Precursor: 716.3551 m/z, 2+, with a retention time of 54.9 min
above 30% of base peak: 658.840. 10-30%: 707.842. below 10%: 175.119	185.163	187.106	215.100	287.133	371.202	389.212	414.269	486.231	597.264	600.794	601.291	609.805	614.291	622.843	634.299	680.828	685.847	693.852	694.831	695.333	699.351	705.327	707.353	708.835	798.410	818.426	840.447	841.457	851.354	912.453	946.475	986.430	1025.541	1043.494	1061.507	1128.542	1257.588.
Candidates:
1) DVRDQLANLCER 99%
Molecular formula: C57H98N20O21S
Theoretical neutral mass: 1430.6936 Da
Precursor error: +1.4 ppm
Bond coverage: 11 of 11
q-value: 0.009
Taxon: Schizosaccharomyces pombe
Observed mass: 1430.696 Da
Stretches of unproven order: none
Assigned peaks: 658.840 -> y11(2+), 707.842 -> p-17(2+), 175.119 -> y1, 946.475 -> y8, 486.231 -> b4, 1257.588 -> b11, 707.353 -> p-18(2+), 1061.507 -> y9, 705.327 -> y6, 818.426 -> y7, 187.106 -> a2, 1025.541 -> b9, 371.202 -> b3, 1043.494 -> y9-18, 601.291 -> y10-17(2+) 13C, 634.299 -> y5, 215.100 -> b2, 1128.542 -> b10, 912.453 -> b8, 798.410 -> b7, 600.794 -> y10-17(2+), 287.133 -> y2-17, 597.264 -> b5-17, 614.291 -> b5

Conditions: The analysed material came from Schizosaccharomyces pombe. Recorded for this sample: strain: h- cwf28-TAP::KanMX4; genotype: Cwf28 C-terminally TAP-tagged; material: tandem affinity purification eluate from cells; treatment: bait: Cwf28-TAP; medium: YE + 5S, 32 °C; extract: tandem affinity purification, tryptic digest. The sample was digested using trypsin. Acquired on LTQ Orbitrap Elite with HCD.